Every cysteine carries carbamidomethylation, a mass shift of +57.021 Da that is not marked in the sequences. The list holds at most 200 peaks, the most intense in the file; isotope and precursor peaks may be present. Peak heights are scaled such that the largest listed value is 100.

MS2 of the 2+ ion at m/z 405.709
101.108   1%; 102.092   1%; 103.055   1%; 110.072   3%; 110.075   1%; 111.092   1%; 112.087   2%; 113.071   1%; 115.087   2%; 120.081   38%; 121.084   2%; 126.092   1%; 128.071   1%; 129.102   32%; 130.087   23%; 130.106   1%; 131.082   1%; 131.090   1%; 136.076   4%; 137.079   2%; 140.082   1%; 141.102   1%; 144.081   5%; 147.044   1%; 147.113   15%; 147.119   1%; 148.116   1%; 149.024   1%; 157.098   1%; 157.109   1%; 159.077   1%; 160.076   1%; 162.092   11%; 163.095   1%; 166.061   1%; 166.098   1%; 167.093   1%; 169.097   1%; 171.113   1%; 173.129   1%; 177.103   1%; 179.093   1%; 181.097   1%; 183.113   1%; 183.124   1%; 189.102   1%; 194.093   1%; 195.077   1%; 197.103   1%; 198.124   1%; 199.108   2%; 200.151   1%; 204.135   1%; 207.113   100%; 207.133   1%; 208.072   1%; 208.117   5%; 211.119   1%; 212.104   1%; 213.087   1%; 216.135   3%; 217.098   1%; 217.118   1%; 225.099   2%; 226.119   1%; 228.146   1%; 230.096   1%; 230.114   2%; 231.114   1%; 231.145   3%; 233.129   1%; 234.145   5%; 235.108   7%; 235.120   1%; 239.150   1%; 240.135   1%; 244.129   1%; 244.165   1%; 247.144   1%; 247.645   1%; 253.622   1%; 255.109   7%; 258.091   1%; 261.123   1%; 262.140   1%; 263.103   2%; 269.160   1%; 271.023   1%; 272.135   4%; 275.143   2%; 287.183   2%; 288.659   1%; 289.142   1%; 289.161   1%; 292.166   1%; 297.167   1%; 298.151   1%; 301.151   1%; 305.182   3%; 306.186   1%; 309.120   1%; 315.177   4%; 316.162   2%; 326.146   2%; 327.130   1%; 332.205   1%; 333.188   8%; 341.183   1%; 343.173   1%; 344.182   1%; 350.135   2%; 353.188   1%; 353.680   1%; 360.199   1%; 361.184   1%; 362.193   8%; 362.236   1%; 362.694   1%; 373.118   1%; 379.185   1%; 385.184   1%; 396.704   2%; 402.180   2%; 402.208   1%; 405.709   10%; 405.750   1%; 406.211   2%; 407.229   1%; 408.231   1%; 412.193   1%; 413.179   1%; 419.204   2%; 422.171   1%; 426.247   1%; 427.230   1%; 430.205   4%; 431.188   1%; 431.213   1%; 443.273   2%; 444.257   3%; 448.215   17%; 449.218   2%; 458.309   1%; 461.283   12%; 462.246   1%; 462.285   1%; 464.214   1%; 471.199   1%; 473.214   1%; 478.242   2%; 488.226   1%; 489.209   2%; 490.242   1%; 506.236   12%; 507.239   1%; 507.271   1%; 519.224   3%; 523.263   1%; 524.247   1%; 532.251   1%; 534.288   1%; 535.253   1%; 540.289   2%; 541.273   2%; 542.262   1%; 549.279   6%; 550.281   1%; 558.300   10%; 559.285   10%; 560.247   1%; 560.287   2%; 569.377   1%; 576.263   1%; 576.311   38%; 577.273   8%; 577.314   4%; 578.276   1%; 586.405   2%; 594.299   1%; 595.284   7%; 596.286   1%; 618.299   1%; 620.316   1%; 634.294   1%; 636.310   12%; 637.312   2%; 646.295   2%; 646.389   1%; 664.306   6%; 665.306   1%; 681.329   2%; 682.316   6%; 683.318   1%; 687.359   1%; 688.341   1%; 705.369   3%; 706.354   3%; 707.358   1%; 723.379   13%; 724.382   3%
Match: SFDRASK
Estimated probability: 99%
Modifications: none | Molecular formula: C34H55N11O12 | Calculated mass: 809.4032 Da | Share of listed intensity explained: 74% | Neutral mass: 809.403 Da
Fragment assignments: 101.108 [K immonium], 112.087 [R-NH3 immonium], 120.081 [F immonium], 121.084 [F immonium M+1], 129.102 [y1-H2O], 130.087 [y1-NH3], 130.106 [y1-H2O M+1], 131.082 [int AS-CO], 131.090 [y1-NH3 M+1], 147.113 [y1], 148.116 [y1 M+1], 159.077 [int AS], 200.151 [int RA-CO], 207.113 [a2], 208.117 [a2 M+1], 216.135 [y2-H2O], 217.098 [b2-H2O], 217.118 [y2-NH3], 228.146 [int RA], 231.145 [y4++], 234.145 [y2], 235.108 [b2], 253.622 [b4++], 263.103 [int FD], 272.135 [int DR], 288.659 [y5++], 289.142 [b5++], 297.167 [int RAS-H2O], 305.182 [y3], 306.186 [y3 M+1], 315.177 [int RAS], 343.173 [int DRA], 350.135 [b3], 353.188 [y6-H2O++], 353.680 [y6-NH3++], 362.193 [y6++], 362.694 [y6++ M+1], 396.704 [p-H2O++], 405.709 [p++], 406.211 [p++ M+1], 419.204 [int FDR], 430.205 [int DRAS], 443.273 [y4-H2O], 444.257 [y4-NH3], 461.283 [y4], 462.285 [y4 M+1], 478.242 [a4], 488.226 [b4-H2O], 489.209 [b4-NH3], 490.242 [int FDRA], 506.236 [b4], 507.239 [b4 M+1], 549.279 [a5], 550.281 [a5 M+1], 558.300 [y5-H2O], 559.285 [y5-NH3], 560.247 [b5-NH3], 560.287 [y5-NH3 M+1], 576.311 [y5], 577.273 [b5], 577.314 [y5 M+1], 578.276 [b5 M+1], 636.310 [a6], 637.312 [a6 M+1], 646.295 [b6-H2O], 664.306 [b6], 665.306 [b6 M+1], 705.369 [y6-H2O], 706.354 [y6-NH3], 707.358 [y6-NH3 M+1], 723.379 [y6], 724.382 [y6 M+1]

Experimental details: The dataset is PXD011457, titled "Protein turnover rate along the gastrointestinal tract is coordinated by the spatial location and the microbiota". Species: Mus musculus. Proteins were proteolysed with trypsin. Frag. method: HCD.